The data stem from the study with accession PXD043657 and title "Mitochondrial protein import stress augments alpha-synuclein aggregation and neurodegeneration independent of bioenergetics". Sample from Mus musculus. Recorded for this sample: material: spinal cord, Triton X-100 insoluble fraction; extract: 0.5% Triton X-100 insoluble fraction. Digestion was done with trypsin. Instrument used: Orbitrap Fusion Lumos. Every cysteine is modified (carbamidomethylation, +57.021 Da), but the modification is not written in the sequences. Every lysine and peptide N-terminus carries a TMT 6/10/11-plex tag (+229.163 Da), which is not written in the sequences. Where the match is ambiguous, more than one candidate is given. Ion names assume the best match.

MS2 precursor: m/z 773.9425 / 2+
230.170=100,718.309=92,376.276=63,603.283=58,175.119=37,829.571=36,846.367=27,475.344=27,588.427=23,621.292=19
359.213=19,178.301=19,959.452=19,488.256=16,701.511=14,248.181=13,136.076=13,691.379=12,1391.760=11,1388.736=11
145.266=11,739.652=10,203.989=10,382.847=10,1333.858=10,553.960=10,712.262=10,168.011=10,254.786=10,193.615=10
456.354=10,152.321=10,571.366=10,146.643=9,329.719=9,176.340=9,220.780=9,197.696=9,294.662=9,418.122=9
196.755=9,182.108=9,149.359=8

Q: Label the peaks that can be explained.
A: y_1 376.276 | y_2 475.344 | y_3 588.427 | y_4 701.511 | y_5 829.571 | b_1 359.213 | b_2 488.256 | b_3 603.283 | b_4 718.309 | b_5 846.367 | b_6 959.452 | whole tag 230.170

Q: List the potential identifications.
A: EEDN(deam)QLIVK
P(correct): 99%
Also possible: n/a